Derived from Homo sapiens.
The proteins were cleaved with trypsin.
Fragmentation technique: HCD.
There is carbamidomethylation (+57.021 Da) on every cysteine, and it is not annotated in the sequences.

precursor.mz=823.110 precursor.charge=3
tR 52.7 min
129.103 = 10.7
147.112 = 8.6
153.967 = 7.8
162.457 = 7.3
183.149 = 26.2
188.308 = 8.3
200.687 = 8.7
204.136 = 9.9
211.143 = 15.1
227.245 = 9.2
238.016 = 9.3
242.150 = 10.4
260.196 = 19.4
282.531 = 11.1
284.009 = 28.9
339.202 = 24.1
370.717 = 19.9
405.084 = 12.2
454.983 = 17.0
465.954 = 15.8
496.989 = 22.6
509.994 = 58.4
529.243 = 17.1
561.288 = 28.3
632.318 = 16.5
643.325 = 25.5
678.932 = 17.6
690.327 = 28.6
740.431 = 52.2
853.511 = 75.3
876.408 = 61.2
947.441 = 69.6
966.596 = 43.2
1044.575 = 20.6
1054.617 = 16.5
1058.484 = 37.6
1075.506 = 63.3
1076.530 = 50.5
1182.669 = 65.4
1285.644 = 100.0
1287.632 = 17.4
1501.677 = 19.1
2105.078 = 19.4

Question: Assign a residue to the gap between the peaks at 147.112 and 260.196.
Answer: Peak-to-peak difference 113.084; matches leucine or isoleucine (L/I), residue mass 113.084.

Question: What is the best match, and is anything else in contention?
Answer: KQLELQILSEPIQAWEGEDIK
Estimated probability: 0.99

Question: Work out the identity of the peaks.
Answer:
mz,ion
1285.644,y11
853.511,b7
947.441,y8
1182.669,b10
1075.506,y9
876.408,y7
740.431,b6
966.596,b8
1058.484,y9-NH3
690.327,y6
561.288,y5
183.149,int PI-CO
643.325,y11++
339.202,int PIQ
370.717,b6++
260.196,y2
529.243,y9-H2O++
211.143,int PI
129.103,y1-H2O
242.150,int QL
147.112,y1

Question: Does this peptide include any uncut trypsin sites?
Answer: 1 in total, after K1.

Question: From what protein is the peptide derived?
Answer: Rho guanine nucleotide exchange factor 6 (ARHGEF6, Q15052), residues 425 to 445.

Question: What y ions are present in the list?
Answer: y1, y2, y5, y6, y7, y8, y9 and y11.

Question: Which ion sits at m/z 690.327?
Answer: The ion observed at m/z 690.327 is y6. It represents the last 6 residues (EGEDIK), charge 1+.